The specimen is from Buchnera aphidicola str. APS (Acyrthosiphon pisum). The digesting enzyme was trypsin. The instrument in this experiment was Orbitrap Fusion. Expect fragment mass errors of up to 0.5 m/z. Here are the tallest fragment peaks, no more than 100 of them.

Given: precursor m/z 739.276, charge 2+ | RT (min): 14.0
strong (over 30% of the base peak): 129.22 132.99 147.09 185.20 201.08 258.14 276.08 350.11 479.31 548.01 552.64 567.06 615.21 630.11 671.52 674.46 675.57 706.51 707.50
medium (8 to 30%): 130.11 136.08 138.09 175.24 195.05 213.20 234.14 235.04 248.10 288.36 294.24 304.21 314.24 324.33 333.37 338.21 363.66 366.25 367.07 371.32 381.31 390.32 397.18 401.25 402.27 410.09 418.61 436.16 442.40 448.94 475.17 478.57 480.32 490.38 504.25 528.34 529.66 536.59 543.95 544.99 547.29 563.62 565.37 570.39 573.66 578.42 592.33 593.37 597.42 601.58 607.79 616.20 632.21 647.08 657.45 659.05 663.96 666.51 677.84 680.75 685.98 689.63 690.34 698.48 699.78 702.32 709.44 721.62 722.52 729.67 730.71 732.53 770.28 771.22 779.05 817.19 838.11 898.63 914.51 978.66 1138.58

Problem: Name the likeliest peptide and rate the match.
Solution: C(cam)DC(cam)GSQLEM(ox)SM(ox)K (0.99)

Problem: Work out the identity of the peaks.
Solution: {"129.22": "y1-H2O", "276.08": "b2", "147.09": "y1", "132.99": "a1", "258.14": "b2-H2O", "436.16": "b3", "248.10": "a2", "381.31": "y3", "770.28": "y6", "294.24": "y2", "657.45": "y5", "528.34": "y4", "475.17": "b4-H2O"}

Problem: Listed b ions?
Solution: b2 and b3.

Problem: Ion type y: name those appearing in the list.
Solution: y1, y2, y3, y4, y5 and y6.

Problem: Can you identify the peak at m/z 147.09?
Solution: The ion y1 gives the peak at m/z 147.09; it corresponds to the last residue (K), charge 1+.